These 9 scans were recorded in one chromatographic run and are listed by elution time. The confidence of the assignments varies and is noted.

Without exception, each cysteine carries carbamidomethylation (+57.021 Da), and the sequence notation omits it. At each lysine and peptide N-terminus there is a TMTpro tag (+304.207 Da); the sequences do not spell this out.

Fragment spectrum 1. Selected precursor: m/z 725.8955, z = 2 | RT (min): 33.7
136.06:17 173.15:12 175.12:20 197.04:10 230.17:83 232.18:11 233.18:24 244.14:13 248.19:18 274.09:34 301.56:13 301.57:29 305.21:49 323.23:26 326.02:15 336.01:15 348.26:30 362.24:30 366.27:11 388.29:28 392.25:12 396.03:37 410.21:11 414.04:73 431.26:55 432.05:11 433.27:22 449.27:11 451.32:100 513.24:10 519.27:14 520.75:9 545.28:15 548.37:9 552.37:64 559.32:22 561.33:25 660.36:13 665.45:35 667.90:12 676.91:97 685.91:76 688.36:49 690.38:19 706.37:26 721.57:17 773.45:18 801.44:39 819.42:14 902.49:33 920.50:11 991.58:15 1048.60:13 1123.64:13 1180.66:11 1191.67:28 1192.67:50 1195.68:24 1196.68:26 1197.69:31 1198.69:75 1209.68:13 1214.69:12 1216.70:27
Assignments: tag ion = 305.21, b1 = 362.24, b2-H3PO4 = 431.26, y1 = 451.32, y6^2 = 545.28, y2 = 552.37, b3-H3PO4 = 559.32, y3 = 665.45, prec-H3PO4^2 = 676.91, b4-H3PO4 = 688.36, b5-H3PO4 = 801.44, b6-H3PO4 = 902.49, y6-H3PO4 = 991.58
Peptide matches:
1) GS(ph)QELTK (almost certain, 99%)

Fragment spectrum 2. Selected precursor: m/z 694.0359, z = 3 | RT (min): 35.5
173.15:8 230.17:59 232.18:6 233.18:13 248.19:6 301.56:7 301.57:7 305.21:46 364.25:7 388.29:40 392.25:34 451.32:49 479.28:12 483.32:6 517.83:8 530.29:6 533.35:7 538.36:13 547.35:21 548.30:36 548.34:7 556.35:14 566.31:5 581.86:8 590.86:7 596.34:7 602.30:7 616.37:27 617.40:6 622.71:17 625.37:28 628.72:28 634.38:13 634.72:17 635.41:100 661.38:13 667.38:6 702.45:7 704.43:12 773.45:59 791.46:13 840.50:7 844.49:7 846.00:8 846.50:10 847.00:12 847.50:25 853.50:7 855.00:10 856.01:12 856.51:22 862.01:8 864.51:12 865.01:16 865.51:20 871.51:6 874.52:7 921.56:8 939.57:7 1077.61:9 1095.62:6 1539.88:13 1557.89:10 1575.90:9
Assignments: tag ion = 305.21, a1 = 364.25, b1 = 392.25, y1 = 451.32, b2 = 479.28, y2 = 538.36, b5-H3PO4^2 = 547.35, b3-H3PO4 = 548.30, b6-H3PO4^2 = 590.86, b5^2 = 596.34, y3-H2O = 617.40, y3 = 635.41, y4-H3PO4 = 704.43, y5-H3PO4 = 791.46
Peptide matches:
1) SSS(ph)LKSS(ph)PSK (more likely than not, 65%)
2) SSSLKS(ph)S(ph)PSK (less likely, 30%)
These differ only in where the modification sits.

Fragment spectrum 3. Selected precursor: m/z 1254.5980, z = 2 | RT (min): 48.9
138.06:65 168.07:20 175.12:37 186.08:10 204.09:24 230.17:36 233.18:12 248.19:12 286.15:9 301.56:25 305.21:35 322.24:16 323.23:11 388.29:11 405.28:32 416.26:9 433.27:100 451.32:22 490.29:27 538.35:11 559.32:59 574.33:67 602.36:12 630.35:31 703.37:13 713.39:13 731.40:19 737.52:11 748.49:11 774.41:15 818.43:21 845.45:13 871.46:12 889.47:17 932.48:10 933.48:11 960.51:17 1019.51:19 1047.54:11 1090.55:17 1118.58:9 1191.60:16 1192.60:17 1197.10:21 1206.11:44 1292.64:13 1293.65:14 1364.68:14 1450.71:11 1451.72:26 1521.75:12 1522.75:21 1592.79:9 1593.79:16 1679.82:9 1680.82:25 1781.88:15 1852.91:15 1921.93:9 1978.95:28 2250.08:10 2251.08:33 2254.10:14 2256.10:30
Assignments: y1 = 175.12, y2-NH3 = 286.15, tag ion = 305.21, a1 = 405.28, y3 = 416.26, b1 = 433.27, b2 = 490.29, b3-H3PO4 = 559.32, y5 = 574.33, b4-H3PO4 = 630.35, y6 = 703.37, b5-H3PO4 = 731.40, y7 = 774.41, b6-H3PO4 = 818.43, y8 = 845.45, b7-H3PO4 = 889.47, y9 = 932.48, y9 M+1 = 933.48, b8-H3PO4 = 960.51, y10 = 1019.51, b9-H3PO4 = 1047.54, y11 = 1090.55, b10-H3PO4 = 1118.58, y12 = 1191.60, y12 M+1 = 1192.60, y13 = 1292.64, y13 M+1 = 1293.65, y15 = 1450.71, y16 = 1521.75, y16 M+1 = 1522.75, y17 = 1592.79, y17 M+1 = 1593.79, y18 = 1679.82
Peptide matches:
1) QGS(ph)ATSAASATTASSAAEGTLQR (almost certain, 98%)

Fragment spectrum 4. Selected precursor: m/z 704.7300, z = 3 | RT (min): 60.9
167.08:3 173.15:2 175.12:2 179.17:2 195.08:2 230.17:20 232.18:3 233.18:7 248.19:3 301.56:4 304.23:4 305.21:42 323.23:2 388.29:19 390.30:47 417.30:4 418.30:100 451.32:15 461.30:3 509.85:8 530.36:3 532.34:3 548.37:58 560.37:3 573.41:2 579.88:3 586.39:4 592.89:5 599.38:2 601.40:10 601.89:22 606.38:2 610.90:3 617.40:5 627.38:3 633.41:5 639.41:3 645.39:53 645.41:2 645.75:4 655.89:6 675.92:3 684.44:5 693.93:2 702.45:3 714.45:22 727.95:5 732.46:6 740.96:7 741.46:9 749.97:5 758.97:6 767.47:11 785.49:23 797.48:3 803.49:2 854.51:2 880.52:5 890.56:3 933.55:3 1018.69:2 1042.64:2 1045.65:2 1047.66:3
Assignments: tag ion = 305.21, a1 = 390.30, b1 = 418.30, y1 = 451.32, b4^2 = 509.85, y2-H2O = 530.36, y2 = 548.37, b5^2 = 560.37, b3 = 586.39, internal PAK = 601.40, b6-H3PO4^2 = 601.89, y3-H3PO4 = 617.40, internal PAKT = 702.45, y4-H3PO4 = 714.45, b4 = 1018.69
Peptide matches:
1) IPAKTT(ph)PS(ph)PK (highly likely, 95%)

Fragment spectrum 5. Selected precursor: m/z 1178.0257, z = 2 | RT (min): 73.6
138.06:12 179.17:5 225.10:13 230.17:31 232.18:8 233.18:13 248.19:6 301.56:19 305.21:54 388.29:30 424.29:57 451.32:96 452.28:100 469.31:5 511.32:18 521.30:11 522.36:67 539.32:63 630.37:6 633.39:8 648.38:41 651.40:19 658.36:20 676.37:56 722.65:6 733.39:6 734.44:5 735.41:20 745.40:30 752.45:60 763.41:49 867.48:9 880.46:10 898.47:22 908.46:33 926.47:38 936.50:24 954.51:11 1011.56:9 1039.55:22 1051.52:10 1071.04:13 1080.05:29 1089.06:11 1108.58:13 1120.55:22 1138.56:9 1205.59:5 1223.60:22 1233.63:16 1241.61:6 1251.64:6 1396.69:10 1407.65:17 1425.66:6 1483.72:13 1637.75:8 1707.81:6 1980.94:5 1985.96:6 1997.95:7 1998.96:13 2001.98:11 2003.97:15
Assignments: internal SH = 225.10, tag ion = 305.21, a1 = 424.29, y1 = 451.32, b1 = 452.28, a2 = 511.32, b2-H2O = 521.30, y2 = 522.36, b2 = 539.32, y3-H2O = 633.39, a3 = 648.38, y3 = 651.40, b3-H2O = 658.36, b3 = 676.37, y4-H2O = 734.44, a4 = 735.41, b4-H2O = 745.40, y4 = 752.45, b4 = 763.41, y5 = 867.48, a5 = 898.47, b5-H2O = 908.46, b5 = 926.47, y6-H3PO4 = 936.50, a6 = 1011.56, b6 = 1039.55, y7-H3PO4 = 1051.52, b7-H3PO4 = 1108.58, b8-H3PO4 = 1223.60
Peptide matches:
1) FSHSYLS(ph)DS(ph)DTEAK (almost certain, 98%)

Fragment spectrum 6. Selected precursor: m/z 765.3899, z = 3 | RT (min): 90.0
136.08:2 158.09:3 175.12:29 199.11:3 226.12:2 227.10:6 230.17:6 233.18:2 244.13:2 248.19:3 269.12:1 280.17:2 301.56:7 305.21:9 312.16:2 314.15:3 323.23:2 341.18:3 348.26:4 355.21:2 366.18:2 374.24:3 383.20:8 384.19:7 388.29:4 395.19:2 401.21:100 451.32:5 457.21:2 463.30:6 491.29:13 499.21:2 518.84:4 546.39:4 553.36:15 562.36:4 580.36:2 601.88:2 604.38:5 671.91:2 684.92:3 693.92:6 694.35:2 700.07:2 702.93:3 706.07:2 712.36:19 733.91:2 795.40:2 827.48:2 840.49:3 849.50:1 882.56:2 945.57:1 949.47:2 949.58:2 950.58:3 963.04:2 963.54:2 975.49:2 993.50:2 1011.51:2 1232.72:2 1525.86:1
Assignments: y1-NH3 = 158.09, y1 = 175.12, internal PT = 199.11, internal PE = 227.10, tag ion = 305.21, internal PVD = 312.16, y3-H2O = 383.20, y3-NH3 = 384.19, y3 = 401.21, a1 = 463.30, b1 = 491.29, y4-NH3 = 499.21, b3^2 = 518.84, internal LK = 546.39, b4-H3PO4^2 = 553.36, b5-H3PO4^2 = 601.88, b2 = 604.38, y6-H2O = 694.35, y6 = 712.36, y7-H3PO4 = 795.40, y9-H3PO4 = 993.50
Peptide matches:
1) WLKS(ph)PTT(ph)PVDPER (highly likely, 95%)

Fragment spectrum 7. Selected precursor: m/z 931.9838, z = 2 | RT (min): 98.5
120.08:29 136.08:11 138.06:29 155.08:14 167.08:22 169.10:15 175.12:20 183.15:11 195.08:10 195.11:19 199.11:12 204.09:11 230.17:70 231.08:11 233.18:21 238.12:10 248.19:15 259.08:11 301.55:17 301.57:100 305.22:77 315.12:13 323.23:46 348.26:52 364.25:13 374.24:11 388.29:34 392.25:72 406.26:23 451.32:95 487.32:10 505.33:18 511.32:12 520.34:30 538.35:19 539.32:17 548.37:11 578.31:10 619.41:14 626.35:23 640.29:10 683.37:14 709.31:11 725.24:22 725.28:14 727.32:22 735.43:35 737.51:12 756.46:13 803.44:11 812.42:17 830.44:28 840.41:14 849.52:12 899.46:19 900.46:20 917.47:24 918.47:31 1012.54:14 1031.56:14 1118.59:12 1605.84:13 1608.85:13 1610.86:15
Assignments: Imm-F = 120.08, tag ion = 305.22, a1 = 364.25, b1 = 392.25, y1 = 451.32, a2 = 511.32, y2-H2O = 520.34, y2 = 538.35, b2 = 539.32, b3 = 626.35, b4 = 683.37, y4-H3PO4 = 735.43, b5 = 830.44, b6-H2O = 899.46, b6-H2O M+1 = 900.46, b6 = 917.47, b7-H2O = 1012.54
Peptide matches:
1) SFSGFSIS(ph)QSK (more likely than not, 75%)
2) SFSGFSISQS(ph)K (less likely, 25%)
These differ only in where the modification sits.

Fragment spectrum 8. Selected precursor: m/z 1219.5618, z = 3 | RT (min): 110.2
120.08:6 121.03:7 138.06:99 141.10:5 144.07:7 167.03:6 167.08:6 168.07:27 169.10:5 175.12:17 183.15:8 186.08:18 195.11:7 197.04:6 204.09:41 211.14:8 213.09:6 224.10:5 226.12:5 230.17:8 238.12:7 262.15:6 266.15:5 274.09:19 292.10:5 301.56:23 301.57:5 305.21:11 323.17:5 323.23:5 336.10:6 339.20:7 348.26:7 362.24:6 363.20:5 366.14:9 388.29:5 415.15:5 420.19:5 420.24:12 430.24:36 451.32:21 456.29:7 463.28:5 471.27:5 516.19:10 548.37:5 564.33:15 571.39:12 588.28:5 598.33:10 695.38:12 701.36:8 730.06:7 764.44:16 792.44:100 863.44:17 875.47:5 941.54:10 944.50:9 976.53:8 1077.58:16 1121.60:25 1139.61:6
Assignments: Imm-F = 120.08, y1 = 175.12, y2 = 262.15, internal PPA = 266.15, tag ion = 305.21, internal PLQ = 339.20, b1 = 362.24, internal PPPA = 363.20, y4 = 430.24, b2 = 463.28, b3 = 564.33, y6 = 598.33, y7 = 695.38, y8 = 792.44, b6 = 863.44, y9-H3PO4 = 875.47, b7 = 976.53, b8 = 1077.58
Peptide matches:
1) GTTPSDLTPDDS(ph)PLQSFPASPTST(ph)PPPAPASR (less likely, 30%)
2) GTTPSDLTPDDSPLQSFPAS(ph)PTST(ph)PPPAPASR (less likely, 20%)
3) GTTPSDLTPDDSPLQSFPASPTS(ph)T(ph)PPPAPASR (less likely, 10%)
4) GTTPSDLTPDDSPLQSFPASPT(ph)ST(ph)PPPAPASR (less likely, 5%)
These differ only in where the modification sits.

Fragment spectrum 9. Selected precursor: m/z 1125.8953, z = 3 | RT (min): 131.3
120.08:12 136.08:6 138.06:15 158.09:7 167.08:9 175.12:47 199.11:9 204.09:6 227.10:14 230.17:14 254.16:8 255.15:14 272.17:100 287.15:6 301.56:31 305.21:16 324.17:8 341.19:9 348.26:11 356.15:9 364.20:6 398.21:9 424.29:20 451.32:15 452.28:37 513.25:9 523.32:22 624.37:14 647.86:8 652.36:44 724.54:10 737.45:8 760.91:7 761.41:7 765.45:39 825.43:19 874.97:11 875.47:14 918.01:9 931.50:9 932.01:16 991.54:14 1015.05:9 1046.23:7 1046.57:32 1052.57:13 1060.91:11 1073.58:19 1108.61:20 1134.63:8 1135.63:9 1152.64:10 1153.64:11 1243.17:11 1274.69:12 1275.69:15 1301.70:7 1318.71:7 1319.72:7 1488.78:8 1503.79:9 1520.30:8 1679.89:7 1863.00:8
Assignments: Imm-F = 120.08, y1-NH3 = 158.09, y1 = 175.12, internal PT = 199.11, internal PE = 227.10, y2-H2O = 254.16, y2-NH3 = 255.15, y2 = 272.17, tag ion = 305.21, y3-H3PO4 = 341.19, internal PEE = 356.15, a1 = 424.29, b1 = 452.28, b2 = 523.32, a3 = 624.37, b8^2 = 647.86, b3 = 652.36, a4 = 737.45, b10^2 = 760.91, b10^2 M+1 = 761.41, b4 = 765.45, b11^2 = 825.43, b12^2 = 874.97, b12^2 M+1 = 875.47, b13^2 = 931.50, b13^2 M+1 = 932.01, b6 = 991.54, y11-H3PO4 = 1152.64, y11-H3PO4 M+1 = 1153.64, b10-NH3 = 1503.79
Peptide matches:
1) FAELPEFRPEEVLPS(ph)PTLQSLATS(ph)PR (more likely than not, 75%)
2) FAELPEFRPEEVLPSPTLQS(ph)LATS(ph)PR (less likely, 10%)
3) FAELPEFRPEEVLPS(ph)PTLQS(ph)LATSPR (less likely, 5%)
4) FAELPEFRPEEVLPSPTLQSLAT(ph)S(ph)PR (less likely, 5%)
These differ only in where the modification sits.

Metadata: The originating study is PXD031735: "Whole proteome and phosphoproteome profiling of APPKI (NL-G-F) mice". Sampled organism(s): Mus musculus. Sample details: material: brain. The digesting enzyme was trypsin. The spectra come from Q Exactive HF, and fragmentation was by HCD.